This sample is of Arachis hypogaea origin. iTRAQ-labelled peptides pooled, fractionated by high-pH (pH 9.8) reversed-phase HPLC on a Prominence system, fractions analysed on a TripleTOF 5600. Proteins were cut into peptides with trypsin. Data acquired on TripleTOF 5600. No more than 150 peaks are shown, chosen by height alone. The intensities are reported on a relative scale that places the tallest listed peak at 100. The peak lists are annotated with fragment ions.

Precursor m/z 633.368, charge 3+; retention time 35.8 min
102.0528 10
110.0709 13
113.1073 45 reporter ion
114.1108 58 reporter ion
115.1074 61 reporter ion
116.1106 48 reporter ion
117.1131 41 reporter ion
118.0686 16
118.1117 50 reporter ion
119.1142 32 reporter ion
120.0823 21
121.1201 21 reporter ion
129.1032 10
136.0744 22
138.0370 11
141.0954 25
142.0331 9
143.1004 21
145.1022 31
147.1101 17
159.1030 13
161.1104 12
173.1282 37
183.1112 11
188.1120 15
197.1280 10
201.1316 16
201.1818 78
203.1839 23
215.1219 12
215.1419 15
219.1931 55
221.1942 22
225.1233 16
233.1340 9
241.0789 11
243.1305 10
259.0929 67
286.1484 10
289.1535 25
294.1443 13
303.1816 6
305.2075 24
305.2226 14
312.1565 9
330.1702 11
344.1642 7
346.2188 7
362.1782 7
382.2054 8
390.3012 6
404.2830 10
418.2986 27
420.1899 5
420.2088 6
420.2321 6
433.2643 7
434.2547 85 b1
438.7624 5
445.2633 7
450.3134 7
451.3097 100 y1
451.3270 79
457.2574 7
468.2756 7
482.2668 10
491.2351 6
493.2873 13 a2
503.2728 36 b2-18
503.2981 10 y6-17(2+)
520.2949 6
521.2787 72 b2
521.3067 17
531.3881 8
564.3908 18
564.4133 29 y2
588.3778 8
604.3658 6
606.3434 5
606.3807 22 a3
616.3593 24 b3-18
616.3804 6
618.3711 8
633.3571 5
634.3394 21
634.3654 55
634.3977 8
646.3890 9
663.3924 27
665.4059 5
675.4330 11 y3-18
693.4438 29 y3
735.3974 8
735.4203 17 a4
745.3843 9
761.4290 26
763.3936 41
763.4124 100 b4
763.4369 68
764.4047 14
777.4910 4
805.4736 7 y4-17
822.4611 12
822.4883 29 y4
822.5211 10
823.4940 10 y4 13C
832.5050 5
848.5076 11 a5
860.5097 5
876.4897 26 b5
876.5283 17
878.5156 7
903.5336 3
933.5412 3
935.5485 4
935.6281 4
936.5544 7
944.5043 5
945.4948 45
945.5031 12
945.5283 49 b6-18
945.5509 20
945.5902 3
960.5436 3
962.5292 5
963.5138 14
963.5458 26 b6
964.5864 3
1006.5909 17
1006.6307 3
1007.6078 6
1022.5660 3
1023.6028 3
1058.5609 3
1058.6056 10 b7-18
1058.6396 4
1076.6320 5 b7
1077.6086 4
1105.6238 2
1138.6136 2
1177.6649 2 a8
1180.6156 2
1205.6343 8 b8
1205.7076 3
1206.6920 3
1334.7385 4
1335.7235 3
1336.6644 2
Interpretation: [iTRAQ8plex]-ESIELSIEELK[iTRAQ8plex]
Certainty: 99%
Modified residues: an iTRAQ 8-plex tag on the N-terminus and an iTRAQ 8-plex tag on K11
Chemical formula: C70[13C]14H144N18[15N]2O28
Calculated mass: 1897.0869 Da
Matched intensity: 40%
Cleavages seen: 9 of 10
From protein: NADH:ubiquinone reductase (non-electrogenic) (Ahy_A02g005816, A0A445E8H6)
Location: 443-453
Species: Arachis hypogaea
Measured neutral mass: 1897.082 Da